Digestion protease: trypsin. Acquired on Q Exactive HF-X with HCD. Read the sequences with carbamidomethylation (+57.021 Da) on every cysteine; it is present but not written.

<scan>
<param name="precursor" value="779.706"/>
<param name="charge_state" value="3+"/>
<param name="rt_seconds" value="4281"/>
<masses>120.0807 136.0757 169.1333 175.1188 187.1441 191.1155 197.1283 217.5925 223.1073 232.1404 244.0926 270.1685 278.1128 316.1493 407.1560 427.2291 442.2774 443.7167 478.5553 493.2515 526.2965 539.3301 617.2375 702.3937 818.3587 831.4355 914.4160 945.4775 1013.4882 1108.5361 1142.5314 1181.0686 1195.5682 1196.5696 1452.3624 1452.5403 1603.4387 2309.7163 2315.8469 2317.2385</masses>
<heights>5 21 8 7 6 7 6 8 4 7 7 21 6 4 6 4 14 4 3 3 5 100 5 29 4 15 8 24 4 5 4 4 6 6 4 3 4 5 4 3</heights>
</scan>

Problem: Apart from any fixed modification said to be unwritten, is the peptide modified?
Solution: Yes. Mods: a diglycine remnant of ubiquitin on K4.

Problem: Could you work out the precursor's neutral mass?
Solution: 2336.096 Da, calculated as (m/z − 1.00728) × 3.

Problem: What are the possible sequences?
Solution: VPSK[+114.0429]PMCVESYNEYPPLGR
How sure: 0.99

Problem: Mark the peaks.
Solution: y1 = 175.12, y2 = 232.14, y4 = 442.28, y5 = 539.33, y5++ = 270.17, y6 = 702.39, y7 = 831.44, y8 = 945.48, y9 = 1108.54, y10 = 1195.57, b2 = 197.13, b4 = 526.30, b7 = 914.42, b8 = 1013.49, b9 = 1142.53, b13++ = 818.36, a2 = 169.13, int. NE = 244.09, int. YN = 278.11, int. VES = 316.15, int. YNE = 407.16, int. PSK[+114.0429] = 427.23, int. PMCVE = 617.24, imm. Y = 136.08, y10 M+1 = 1196.57

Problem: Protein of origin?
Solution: Translation elongation factor 1a (A0A0F7SHI4), residues 460 to 478 (shared; other genes: 2).